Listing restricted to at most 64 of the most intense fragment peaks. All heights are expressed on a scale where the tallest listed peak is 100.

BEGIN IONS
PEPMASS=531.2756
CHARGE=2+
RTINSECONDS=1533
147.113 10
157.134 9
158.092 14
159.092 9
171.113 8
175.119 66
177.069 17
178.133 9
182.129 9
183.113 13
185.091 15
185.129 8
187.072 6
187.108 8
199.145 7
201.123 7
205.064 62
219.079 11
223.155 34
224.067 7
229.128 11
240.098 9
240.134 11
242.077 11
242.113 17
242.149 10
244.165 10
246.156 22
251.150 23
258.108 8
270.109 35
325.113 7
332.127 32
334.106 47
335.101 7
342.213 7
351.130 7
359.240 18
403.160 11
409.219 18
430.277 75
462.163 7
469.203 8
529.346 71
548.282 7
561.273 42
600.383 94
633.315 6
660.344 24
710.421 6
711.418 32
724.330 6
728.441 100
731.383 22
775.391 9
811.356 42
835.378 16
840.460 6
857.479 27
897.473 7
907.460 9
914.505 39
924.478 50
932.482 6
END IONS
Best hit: M[Oxidation]GEQAVALAR - high
PTMs: oxidation on M1
Formula: C43H76N14O15S
Precursor mass error: +2.9 ppm
Backbone bonds with an ion: 9 of 9
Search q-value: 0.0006
Source protein: Propionyl-CoA carboxylase alpha chain, mitochondrial (PCCA, P05165)
Location: 316-325
Peptide ends: one end was not made by the enzyme
Residues the ladder does not order: none
Marked peaks: 157.134 [internal AL-CO], 158.092 [y1-NH3], 171.113 [internal AV], 175.119 [y1], 177.069 [a2], 185.129 [internal AL], 187.072 [internal GE], 205.064 [b2], 229.128 [y2-NH3], 240.098 [internal EQ-H2O], 242.149 [internal AVA], 246.156 [y2], 258.108 [internal EQ], 270.109 [b3-CH4SO], 334.106 [b3], 342.213 [y3-NH3], 359.240 [y3], 430.277 [y4], 462.163 [b4], 469.203 [b5-CH4SO], 529.346 [y5], 600.383 [y6], 711.418 [y7-NH3], 728.441 [y7], 840.460 [y8-NH3], 857.479 [y8], 897.473 [y9-NH3], 914.505 [y9]

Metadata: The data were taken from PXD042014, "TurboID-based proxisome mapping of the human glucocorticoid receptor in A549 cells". The analysed material came from Homo sapiens. Experimental condition: strain: A549; material: cells; extract: streptavidin pull-down of biotinylated proteins. Protein digestion was performed with trypsin. Instrument and fragmentation method: Q Exactive HF, HCD.